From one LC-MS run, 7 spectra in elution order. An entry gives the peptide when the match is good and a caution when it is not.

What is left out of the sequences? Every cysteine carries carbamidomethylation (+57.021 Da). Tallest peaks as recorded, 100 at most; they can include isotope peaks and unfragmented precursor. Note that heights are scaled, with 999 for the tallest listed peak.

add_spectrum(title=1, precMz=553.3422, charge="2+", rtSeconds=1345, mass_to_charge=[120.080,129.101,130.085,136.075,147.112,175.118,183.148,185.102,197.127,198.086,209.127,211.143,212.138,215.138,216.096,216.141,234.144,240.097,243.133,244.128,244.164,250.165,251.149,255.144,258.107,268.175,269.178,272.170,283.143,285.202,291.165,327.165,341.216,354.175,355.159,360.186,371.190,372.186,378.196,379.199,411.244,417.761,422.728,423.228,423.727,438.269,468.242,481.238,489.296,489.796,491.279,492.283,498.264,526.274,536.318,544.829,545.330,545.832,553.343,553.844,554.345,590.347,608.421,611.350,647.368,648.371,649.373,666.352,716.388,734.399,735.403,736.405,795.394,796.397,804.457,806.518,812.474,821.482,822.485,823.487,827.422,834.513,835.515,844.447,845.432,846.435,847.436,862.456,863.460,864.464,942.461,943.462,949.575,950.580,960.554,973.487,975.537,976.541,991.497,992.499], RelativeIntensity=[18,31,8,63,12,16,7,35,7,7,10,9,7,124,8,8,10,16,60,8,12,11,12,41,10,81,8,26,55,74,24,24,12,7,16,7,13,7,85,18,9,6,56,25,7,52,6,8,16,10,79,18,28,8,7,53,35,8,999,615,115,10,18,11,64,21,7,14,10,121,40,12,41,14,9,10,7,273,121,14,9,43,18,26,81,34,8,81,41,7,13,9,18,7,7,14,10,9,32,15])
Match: unassigned

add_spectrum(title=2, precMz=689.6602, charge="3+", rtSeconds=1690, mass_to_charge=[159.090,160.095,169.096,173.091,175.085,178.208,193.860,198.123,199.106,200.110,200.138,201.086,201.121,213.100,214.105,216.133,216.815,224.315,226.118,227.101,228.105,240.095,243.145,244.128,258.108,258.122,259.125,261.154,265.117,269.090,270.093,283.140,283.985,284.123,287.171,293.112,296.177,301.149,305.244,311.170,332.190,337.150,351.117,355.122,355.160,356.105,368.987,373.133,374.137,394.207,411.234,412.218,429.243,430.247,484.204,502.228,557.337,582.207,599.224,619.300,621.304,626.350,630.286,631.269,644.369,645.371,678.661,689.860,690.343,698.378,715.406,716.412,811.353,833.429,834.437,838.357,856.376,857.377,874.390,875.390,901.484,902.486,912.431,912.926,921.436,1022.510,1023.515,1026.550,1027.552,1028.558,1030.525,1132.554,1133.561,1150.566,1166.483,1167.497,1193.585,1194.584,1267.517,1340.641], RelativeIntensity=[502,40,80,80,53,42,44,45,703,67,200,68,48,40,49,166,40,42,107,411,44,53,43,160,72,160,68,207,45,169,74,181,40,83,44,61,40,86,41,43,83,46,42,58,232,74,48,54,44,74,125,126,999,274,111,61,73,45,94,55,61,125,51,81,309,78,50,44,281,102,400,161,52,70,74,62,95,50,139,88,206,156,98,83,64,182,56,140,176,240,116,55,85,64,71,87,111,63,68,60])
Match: (+26.02)-AEQEDKFYEWASKPANK (confidence 90%)
Assigned peaks: 159.090 is immonium W; 160.095 is immonium W 13C; 169.096 is internal PA; 198.123 is internal SK-H2O; 199.106 is a2; 200.110 is a2 13C; 216.133 is internal SK; 227.101 is b2; 228.105 is b2 13C; 240.095 is internal EQ-H2O; 243.145 is y2-H2O; 244.128 is y2-NH3; 258.108 is internal EQ; 258.122 is internal WA; 259.125 is internal WA 13C; 261.154 is y2; 265.117 is internal YE-CO; 283.140 is internal PAN; 287.171 is internal ASK; 293.112 is internal YE; 332.190 is y3; 337.150 is b3-H2O; 355.122 is internal QED-H2O; 355.160 is b3; 373.133 is internal QED; 411.234 is y4-H2O; 412.218 is y4-NH3; 429.243 is y4; 430.247 is y4 13C; 484.204 is b4; 557.337 is y5; 582.207 is b5-NH3; 599.224 is b5; 644.369 is y6; 645.371 is y6 13C; 698.378 is y7-NH3; 715.406 is y7; 716.412 is y7 13C; 811.353 is b13-NH3++; 856.376 is b7-H2O; 857.377 is b7-H2O 13C; 874.390 is b7; 875.390 is b7 13C; 901.484 is y8; 902.486 is y8 13C; 912.431 is y15-NH3++; 912.926 is y15-NH3++ 13C; 1030.525 is y9; 1166.483 is b9; 1193.585 is y10; 1194.584 is y10 13C

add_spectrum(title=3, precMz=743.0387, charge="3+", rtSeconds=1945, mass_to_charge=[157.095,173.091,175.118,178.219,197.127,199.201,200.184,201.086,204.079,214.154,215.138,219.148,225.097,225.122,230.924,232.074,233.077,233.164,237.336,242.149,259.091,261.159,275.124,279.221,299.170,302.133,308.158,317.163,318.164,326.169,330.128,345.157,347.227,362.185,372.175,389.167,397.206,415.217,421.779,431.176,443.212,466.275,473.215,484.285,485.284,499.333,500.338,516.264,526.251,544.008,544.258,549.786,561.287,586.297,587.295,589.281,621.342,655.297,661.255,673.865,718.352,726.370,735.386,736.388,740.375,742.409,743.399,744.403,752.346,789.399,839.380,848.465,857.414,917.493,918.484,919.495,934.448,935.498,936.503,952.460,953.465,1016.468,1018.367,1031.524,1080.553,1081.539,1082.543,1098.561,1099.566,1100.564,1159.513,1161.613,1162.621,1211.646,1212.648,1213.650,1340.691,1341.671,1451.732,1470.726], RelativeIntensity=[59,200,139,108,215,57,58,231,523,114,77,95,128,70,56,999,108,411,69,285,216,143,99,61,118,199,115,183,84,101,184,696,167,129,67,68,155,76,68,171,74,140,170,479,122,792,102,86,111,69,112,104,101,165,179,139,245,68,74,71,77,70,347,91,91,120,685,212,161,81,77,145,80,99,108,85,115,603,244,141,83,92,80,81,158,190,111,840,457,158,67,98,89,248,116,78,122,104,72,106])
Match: (+43.01)-MGLQLTAEEIYSINHHSLK (confidence 90%)
Assigned peaks: 173.091 is internal TA; 197.127 is internal LT-H2O; 201.086 is internal AE; 204.079 is a2; 214.154 is internal LQ-CO; 215.138 is internal LT; 225.097 is internal HS; 232.074 is b2; 233.077 is b2 13C; 242.149 is internal LQ; 259.091 is internal EE; 275.124 is internal HH; 299.170 is internal GLQ; 302.133 is internal TAE; 317.163 is a3; 318.164 is a3 13C; 330.128 is internal AEE; 345.157 is b3; 347.227 is y3; 372.175 is internal EEI; 389.167 is internal NHH; 415.217 is internal LTAE; 431.176 is internal TAEE; 443.212 is internal AEEI; 466.275 is y4-H2O; 473.215 is b4; 484.285 is y4; 485.284 is y4 13C; 549.786 is y9++; 586.297 is b5; 621.342 is y5; 718.352 is y6-NH3; 726.370 is y12-H2O++; 735.386 is y6; 736.388 is y6 13C; 740.375 is b7-H2O; 848.465 is y7; 917.493 is y8-H2O; 918.484 is y8-NH3; 919.495 is y8-NH3 13C; 935.498 is y8; 936.503 is y8 13C; 1016.468 is b9; 1080.553 is y9-H2O; 1081.539 is y9-NH3; 1082.543 is y9-NH3 13C; 1098.561 is y9; 1099.566 is y9 13C; 1100.564 is y9 13C2; 1211.646 is y10; 1212.648 is y10 13C; 1213.650 is y10 13C2; 1340.691 is y11; 1451.732 is y12-H2O

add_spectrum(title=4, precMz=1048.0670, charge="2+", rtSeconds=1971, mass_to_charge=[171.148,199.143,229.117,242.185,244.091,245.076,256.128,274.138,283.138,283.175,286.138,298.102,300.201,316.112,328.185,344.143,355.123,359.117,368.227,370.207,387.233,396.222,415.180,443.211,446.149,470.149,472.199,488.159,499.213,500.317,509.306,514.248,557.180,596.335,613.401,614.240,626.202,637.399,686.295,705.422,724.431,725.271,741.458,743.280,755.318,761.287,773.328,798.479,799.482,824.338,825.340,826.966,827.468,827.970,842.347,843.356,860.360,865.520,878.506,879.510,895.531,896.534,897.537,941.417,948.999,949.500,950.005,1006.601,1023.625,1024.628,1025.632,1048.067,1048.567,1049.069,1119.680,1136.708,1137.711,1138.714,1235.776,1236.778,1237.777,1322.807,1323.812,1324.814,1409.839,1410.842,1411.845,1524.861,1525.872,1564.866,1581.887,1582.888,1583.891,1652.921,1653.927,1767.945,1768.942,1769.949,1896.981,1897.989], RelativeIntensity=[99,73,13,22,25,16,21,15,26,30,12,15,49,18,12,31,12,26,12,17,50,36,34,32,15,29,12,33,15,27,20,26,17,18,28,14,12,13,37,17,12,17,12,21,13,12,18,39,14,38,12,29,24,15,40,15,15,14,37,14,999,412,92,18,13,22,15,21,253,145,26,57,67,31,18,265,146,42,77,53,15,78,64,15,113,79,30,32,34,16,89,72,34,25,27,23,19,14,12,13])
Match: VVEDAGDSSVLKPGQIISPR(+28.03) (confidence 90%)
Assigned peaks: 171.148 is a2; 199.143 is b2; 229.117 is internal VE; 242.185 is internal LK; 244.091 is internal DAG; 245.076 is internal ED; 256.128 is internal SSV-H2O; 274.138 is internal SSV; 283.138 is internal PGQ; 283.175 is y2-NH3; 298.102 is internal EDA-H2O; 300.201 is y2; 316.112 is internal EDA; 328.185 is b3; 344.143 is internal VED; 359.117 is internal DAGD; 370.207 is y3-NH3; 387.233 is y3; 396.222 is internal PGQI; 415.180 is internal VEDA; 443.211 is b4; 500.317 is y4; 509.306 is internal PGQII; 514.248 is b5; 596.335 is internal PGQIIS; 613.401 is y5; 686.295 is b7; 705.422 is y13++; 724.431 is y6-NH3; 741.458 is y6; 755.318 is b8-H2O; 773.328 is b8; 798.479 is y7; 799.482 is y7 13C; 826.966 is y16++; 827.468 is y16++ 13C; 827.970 is y16++ 13C2; 842.347 is b9-H2O; 843.356 is b9-H2O 13C; 860.360 is b9; 878.506 is y8-NH3; 879.510 is y8-NH3 13C; 895.531 is y8; 896.534 is y8 13C; 897.537 is y8 13C2; 941.417 is b10-H2O; 948.999 is y18++; 949.500 is y18++ 13C; 950.005 is y18++ 13C2; 1006.601 is y9-NH3; 1023.625 is y9; 1024.628 is y9 13C; 1025.632 is y9 13C2; 1048.067 is prec++; 1048.567 is prec++ 13C; 1049.069 is prec++ 13C2; 1119.680 is y10-NH3; 1136.708 is y10; 1137.711 is y10 13C; 1138.714 is y10 13C2; 1235.776 is y11; 1236.778 is y11 13C; 1237.777 is y11 13C2; 1322.807 is y12; 1323.812 is y12 13C; 1324.814 is y12 13C2; 1409.839 is y13; 1410.842 is y13 13C; 1411.845 is y13 13C2; 1524.861 is y14; 1525.872 is y14 13C; 1564.866 is y15-NH3; 1581.887 is y15; 1582.888 is y15 13C; 1583.891 is y15 13C2; 1652.921 is y16; 1653.927 is y16 13C; 1767.945 is y17; 1768.942 is y17 13C; 1769.949 is y17 13C2; 1896.981 is y18; 1897.989 is y18 13C

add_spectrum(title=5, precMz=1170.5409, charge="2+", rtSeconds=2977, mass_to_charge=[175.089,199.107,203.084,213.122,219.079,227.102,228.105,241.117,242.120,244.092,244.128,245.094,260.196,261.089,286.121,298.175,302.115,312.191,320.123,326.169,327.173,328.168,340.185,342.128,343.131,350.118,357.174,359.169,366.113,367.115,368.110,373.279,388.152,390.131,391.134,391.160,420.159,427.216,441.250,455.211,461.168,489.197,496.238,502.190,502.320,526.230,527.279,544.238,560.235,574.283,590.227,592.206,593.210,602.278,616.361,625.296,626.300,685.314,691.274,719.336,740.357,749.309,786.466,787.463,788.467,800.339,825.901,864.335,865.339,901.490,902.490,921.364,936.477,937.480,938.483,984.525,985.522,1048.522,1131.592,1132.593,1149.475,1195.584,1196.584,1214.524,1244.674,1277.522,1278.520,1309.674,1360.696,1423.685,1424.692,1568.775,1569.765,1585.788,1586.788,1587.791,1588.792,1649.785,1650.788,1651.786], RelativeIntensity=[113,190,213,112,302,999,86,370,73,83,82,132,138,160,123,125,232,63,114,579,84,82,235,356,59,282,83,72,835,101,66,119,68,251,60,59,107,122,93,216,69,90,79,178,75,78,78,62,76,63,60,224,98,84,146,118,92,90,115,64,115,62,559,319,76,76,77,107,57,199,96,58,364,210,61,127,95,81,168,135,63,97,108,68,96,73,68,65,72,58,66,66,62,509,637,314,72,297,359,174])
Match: MAM(+31.99)PEVPEDIFM(+15.99)DGLNELLK (confidence 85%); or M(+31.99)AMPEVPEDIFM(+15.99)DGLNELLK (confidence 5%)
Assigned peaks, assuming the first: 175.089 is a2; 203.084 is b2; 260.196 is y2; 326.169 is internal PEV; 327.173 is internal PEV 13C; 342.128 is internal PED; 343.131 is internal PED 13C; 357.174 is internal LNE; 366.113 is b3; 367.115 is b3 13C; 373.279 is y3; 390.131 is internal M(+31.99)PE; 391.134 is internal M(+31.99)PE 13C; 455.211 is internal EVPE; 461.168 is internal AM(+31.99)PE; 489.197 is internal M(+31.99)PEV; 502.320 is y4; 592.206 is b5; 593.210 is b5 13C; 602.278 is internal PEDIF; 616.361 is y5; 691.274 is b6; 749.309 is internal PEDIFM(+15.99); 786.466 is y7; 787.463 is y7 13C; 788.467 is y7 13C2; 901.490 is y8; 902.490 is y8 13C; 984.525 is y9-CH4SO; 985.522 is y9-CH4SO 13C; 1048.522 is y9; 1131.592 is y10-CH4SO; 1132.593 is y10-CH4SO 13C; 1195.584 is y10; 1196.584 is y10 13C; 1244.674 is y11-CH4SO; 1423.685 is y12; 1424.692 is y12 13C; 1585.788 is y14-CH4SO; 1586.788 is y14-CH4SO 13C; 1587.791 is y14-CH4SO 13C2; 1588.792 is y14-CH4SO 13C3; 1649.785 is y14; 1650.788 is y14 13C; 1651.786 is y14 13C2

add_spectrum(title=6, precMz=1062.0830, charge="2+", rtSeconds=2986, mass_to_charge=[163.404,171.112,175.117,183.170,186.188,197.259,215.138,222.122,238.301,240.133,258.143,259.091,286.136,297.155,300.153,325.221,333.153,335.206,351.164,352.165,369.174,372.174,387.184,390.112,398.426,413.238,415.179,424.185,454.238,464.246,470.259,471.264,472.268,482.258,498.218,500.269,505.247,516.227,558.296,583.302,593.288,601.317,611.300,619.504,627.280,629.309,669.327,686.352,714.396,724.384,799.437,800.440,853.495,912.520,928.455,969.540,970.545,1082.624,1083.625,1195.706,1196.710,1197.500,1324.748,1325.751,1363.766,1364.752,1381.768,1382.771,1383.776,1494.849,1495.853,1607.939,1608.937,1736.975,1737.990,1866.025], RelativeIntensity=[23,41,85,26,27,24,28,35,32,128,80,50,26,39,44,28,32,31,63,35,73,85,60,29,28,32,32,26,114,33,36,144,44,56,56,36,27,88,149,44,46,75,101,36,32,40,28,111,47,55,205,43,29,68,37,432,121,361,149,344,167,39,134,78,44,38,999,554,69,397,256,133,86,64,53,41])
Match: (+42.01)-SKEELIGEIIGLLQSPAQR (confidence 50%); or SK(+42.01)EELIGEIIGLLQSPAQR (confidence 35%)
Assigned peaks, assuming the first: 171.112 is internal IG; 175.117 is y1; 240.133 is b2-H2O; 258.143 is b2; 259.091 is internal EE; 297.155 is internal PAQ; 300.153 is internal IGE; 369.174 is b3-H2O; 372.174 is internal EEL; 387.184 is b3; 413.238 is internal ELIG; 454.238 is y4-NH3; 471.264 is y4; 472.268 is y4 13C; 498.218 is b4-H2O; 500.269 is internal KEEL; 516.227 is b4; 558.296 is y5; 601.317 is a5; 611.300 is b5-H2O; 629.309 is b5; 669.327 is y6-NH3; 686.352 is y6; 724.384 is b6-H2O; 799.437 is y7; 800.440 is y7 13C; 912.520 is y8; 928.455 is b8; 969.540 is y9; 970.545 is y9 13C; 1082.624 is y10; 1083.625 is y10 13C; 1195.706 is y11; 1196.710 is y11 13C; 1363.766 is y13-H2O; 1364.752 is y13-NH3; 1381.768 is y13; 1382.771 is y13 13C; 1383.776 is y13 13C2; 1494.849 is y14; 1495.853 is y14 13C; 1607.939 is y15; 1608.937 is y15 13C; 1736.975 is y16; 1737.990 is y16 13C; 1866.025 is y17

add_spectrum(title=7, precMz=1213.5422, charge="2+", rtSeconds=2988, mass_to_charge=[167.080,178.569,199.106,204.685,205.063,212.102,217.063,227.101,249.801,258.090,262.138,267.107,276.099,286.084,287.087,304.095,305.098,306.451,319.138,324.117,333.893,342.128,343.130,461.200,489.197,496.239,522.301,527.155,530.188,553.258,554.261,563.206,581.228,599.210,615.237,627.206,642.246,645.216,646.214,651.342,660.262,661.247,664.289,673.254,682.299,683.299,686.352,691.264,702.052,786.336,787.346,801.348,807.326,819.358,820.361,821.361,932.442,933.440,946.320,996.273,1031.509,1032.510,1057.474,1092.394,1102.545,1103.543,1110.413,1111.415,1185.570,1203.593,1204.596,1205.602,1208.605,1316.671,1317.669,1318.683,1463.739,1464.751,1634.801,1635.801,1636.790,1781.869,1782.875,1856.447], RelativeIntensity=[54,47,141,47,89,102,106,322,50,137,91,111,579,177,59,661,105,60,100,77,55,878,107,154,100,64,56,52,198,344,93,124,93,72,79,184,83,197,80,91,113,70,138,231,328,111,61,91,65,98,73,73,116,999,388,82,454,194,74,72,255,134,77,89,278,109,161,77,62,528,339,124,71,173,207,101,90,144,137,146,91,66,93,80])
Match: (+27.99)-MGSPEDFGNFITAVIHEGSFDK (confidence 85%)
Assigned peaks: 199.106 is internal PE-CO; 217.063 is b2; 227.101 is internal PE; 262.138 is y2; 267.107 is internal HE; 276.099 is a3; 286.084 is b3-H2O; 287.087 is b3-H2O 13C; 304.095 is b3; 305.098 is b3 13C; 319.138 is internal FGN; 324.117 is internal PED-H2O; 342.128 is internal PED; 343.130 is internal PED 13C; 489.197 is internal PEDF; 496.239 is y4; 530.188 is b5; 553.258 is y5; 554.261 is y5 13C; 627.206 is b6-H2O; 645.216 is b6; 646.214 is b6 13C; 660.262 is internal PEDFGN; 664.289 is y6-H2O; 682.299 is y6; 683.299 is y6 13C; 801.348 is y7-H2O; 819.358 is y7; 820.361 is y7 13C; 821.361 is y7 13C2; 932.442 is y8; 933.440 is y8 13C; 946.320 is b9-NH3; 1031.509 is y9; 1032.510 is y9 13C; 1092.394 is b10-H2O; 1102.545 is y10; 1103.543 is y10 13C; 1110.413 is b10; 1111.415 is b10 13C; 1203.593 is y11; 1204.596 is y11 13C; 1205.602 is y11 13C2; 1316.671 is y12; 1317.669 is y12 13C; 1318.683 is y12 13C2; 1463.739 is y13; 1464.751 is y13 13C; 1634.801 is y15; 1635.801 is y15 13C; 1781.869 is y16; 1782.875 is y16 13C

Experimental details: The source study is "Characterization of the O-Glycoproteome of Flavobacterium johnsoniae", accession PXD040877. Taxon: Flavobacterium johnsoniae UW101. The study characterises the O-glycoproteome of the gliding Bacteroidota bacterium Flavobacterium johnsoniae, identifying glycosylation sites and the major glycan structure. Cells were fractionated into membrane (cell envelope), soluble and culture fluid fractions. Each fraction was separated by SDS-PAGE into 12 bands and analysed. Conditions of this sample: strain: UW101; material: soluble fraction; extract: SDS-PAGE gel bands, trypsin digest. The proteins were cleaved with trypsin. Instrument used: Orbitrap Fusion Lumos.